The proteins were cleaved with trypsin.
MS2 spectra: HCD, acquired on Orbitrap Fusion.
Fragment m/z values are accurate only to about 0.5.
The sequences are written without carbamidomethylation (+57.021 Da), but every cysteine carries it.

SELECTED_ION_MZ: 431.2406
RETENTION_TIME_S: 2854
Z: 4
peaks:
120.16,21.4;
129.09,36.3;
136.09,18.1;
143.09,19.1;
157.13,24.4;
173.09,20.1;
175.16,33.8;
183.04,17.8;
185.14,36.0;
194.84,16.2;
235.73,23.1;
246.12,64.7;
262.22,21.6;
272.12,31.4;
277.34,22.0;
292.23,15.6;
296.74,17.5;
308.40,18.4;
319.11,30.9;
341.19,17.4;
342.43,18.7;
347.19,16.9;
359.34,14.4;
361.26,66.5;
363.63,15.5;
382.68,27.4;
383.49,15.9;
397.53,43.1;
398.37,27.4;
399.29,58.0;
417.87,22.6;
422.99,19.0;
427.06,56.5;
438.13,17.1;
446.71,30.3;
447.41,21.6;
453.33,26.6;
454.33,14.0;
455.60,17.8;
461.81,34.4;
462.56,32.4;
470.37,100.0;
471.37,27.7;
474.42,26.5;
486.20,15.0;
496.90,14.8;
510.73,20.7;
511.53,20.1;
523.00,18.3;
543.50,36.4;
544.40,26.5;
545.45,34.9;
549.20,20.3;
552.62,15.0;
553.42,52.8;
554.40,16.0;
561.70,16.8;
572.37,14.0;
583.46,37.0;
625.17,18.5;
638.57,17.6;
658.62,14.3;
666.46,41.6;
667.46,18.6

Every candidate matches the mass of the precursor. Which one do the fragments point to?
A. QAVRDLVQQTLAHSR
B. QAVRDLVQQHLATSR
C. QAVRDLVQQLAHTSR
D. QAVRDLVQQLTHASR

A. Matched b and y ion counts: 13 for A, 9 for B, 9 for C and 9 for D.

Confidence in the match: confident
Identified fragments: 175.16 y1 | 262.22 y2 | 399.29 y3 | 470.37 y4 | 583.46 y5 | 342.43 b6(2+) | 427.06 precursor-H2O(4+) | 471.37 y4 M+1